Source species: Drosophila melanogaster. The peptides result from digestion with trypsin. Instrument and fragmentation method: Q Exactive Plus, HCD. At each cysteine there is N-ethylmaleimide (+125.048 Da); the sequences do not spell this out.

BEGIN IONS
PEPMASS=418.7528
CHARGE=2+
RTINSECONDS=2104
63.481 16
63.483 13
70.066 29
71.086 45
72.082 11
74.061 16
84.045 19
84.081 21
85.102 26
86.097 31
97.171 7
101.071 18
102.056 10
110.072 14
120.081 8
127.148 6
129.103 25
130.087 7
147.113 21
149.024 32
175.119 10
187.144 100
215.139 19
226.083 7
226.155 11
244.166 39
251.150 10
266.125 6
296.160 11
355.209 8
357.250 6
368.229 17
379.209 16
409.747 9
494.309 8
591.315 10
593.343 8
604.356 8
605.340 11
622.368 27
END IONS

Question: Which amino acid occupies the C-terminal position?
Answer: K (lysine).

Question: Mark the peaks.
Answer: {"y(1) +K": 147.113, "y(2) +P": 244.166, "y(3) +L": 357.250, "y(4) +H": 494.309, "y(5) +Q": 622.368, "y(6)²⁺ +L": 368.229, "b(2) +TL": 215.139, "b(5) +QHL": 593.343, "y(1)-H2O": 129.103, "y(1)-NH3": 130.087, "y(2)-H2O": 226.155, "y(5)-NH3": 605.340, "a(1)": 74.061, "a(2)": 187.144, "precursor-H2O²⁺": 409.747, "int. HL": 251.150, "int. QH": 266.125, "int. LQH": 379.209, "immonium P": 70.066, "immonium Q-NH3": 84.045, "immonium K-NH3": 84.081, "immonium L/I": 86.097, "immonium Q": 101.071, "immonium H": 110.072}

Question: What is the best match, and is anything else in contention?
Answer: TLQHLPK [secure]

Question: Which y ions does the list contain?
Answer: y1, y2, y3, y4, y5 and y6.